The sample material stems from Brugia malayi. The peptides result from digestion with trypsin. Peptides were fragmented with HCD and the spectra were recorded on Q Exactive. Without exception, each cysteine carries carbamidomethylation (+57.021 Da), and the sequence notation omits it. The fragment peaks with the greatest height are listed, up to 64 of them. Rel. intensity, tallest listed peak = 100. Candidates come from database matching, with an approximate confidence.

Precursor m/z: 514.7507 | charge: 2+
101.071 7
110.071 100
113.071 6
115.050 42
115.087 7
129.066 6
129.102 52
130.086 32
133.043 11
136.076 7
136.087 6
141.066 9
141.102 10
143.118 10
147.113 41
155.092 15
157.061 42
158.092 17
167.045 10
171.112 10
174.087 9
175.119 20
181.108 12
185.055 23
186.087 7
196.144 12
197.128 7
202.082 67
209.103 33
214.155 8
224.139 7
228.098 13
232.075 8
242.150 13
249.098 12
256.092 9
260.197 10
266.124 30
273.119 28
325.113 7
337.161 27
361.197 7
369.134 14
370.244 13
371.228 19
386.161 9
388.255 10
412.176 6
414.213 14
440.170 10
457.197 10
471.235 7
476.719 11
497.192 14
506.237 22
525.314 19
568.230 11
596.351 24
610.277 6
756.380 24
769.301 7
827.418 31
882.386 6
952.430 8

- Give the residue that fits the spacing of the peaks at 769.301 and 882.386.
  The distance between the peaks is 113.085, which fits the residue mass of leucine or isoleucine (L/I), 113.084.

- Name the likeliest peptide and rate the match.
  SNACAHQIK (confident)

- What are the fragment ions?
  110.071 -> H immonium | 202.082 -> b2 | 129.102 -> y1-H2O | 147.113 -> y1 | 209.103 -> internal AH | 130.086 -> y1-NH3 | 827.418 -> y7 | 266.124 -> internal HQ | 273.119 -> b3 | 337.161 -> internal AHQ | 756.380 -> y6 | 596.351 -> y5 | 185.055 -> b2-NH3 | 506.237 -> prec-NH3 2+ | 525.314 -> y4 | 371.228 -> y3-NH3 | 158.092 -> internal NA-CO | 497.192 -> internal CAHQ | 369.134 -> internal CAH | 414.213 -> y7 2+ | 370.244 -> y3-H2O | 242.150 -> internal QI | 181.108 -> internal AH-CO | 133.043 -> C(cam) immonium | 260.197 -> y2 | 440.170 -> internal ACAH | 388.255 -> y3 | 174.087 -> a2 | 256.092 -> b3-NH3 | 214.155 -> internal QI-CO | 232.075 -> internal AC | 769.301 -> b7 | 186.087 -> internal NA | 471.235 -> y8 2+ | 101.071 -> Q immonium | 882.386 -> b8

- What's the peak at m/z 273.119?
  That's b3 at m/z 273.119, in other words the first 3 residues (SNA), charge 1+.